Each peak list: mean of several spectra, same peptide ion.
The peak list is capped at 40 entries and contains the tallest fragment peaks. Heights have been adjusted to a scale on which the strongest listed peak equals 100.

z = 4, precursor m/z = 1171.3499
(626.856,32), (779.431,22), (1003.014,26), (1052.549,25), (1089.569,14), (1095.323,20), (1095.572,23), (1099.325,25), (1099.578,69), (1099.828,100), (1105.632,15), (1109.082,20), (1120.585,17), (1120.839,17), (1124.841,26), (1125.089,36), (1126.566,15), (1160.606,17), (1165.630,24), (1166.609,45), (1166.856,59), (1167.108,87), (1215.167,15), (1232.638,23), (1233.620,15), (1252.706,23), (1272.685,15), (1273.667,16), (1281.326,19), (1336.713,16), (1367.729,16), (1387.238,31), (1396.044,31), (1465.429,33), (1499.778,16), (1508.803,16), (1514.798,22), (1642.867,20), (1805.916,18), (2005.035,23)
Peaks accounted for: [(779.431, "y7"), (1105.632, "y10 +GLR"), (1252.706, "y11 +F"), (626.856, "y11++"), (1367.729, "y12 +D"), (1514.798, "y13 +F"), (1642.867, "y14 +Q"), (1805.916, "y15 +Y"), (2005.035, "y17 +AQ"), (1003.014, "y17++"), (1052.549, "y18++ +V"), (1109.082, "y19++ +L"), (1165.630, "y20++ +L"), (1215.167, "y21++ +V"), (1272.685, "y22++ +D"), (1336.713, "y23++ +Q"), (1387.238, "y24++ +T"), (1508.803, "y26++ +N[Deamidated]K"), (1160.606, "y31+++"), (1281.326, "y34+++ +FTN"), (1099.578, "y39++++"), (1124.841, "y40++++ +T"), (1089.569, "b10"), (1233.620, "b23++"), (1499.778, "y26-H2O++"), (1166.856, "prec-H2O++++"), (1167.108, "prec-NH3++++"), (1099.828, "y39++++ isotope"), (1125.089, "y40++++ isotope")]
Peptide: N[Deamidated]ATPITNKFTNTSGFAN[Deamidated]KTQDVLLVAQYQFDFGLRPSIAYTK (very low); alternatively NATPITN[Deamidated]KFTNTSGFAN[Deamidated]KTQDVLLVAQYQFDFGLRPSIAYTK (very low); alternatively NATPITN[Deamidated]KFTN[Deamidated]TSGFANKTQDVLLVAQYQFDFGLRPSIAYTK (very low); alternatively N[Deamidated]ATPITNKFTN[Deamidated]TSGFANKTQDVLLVAQYQFDFGLRPSIAYTK (very low)

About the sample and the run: The biological material was derived from Escherichia coli. Fragmented by HCD.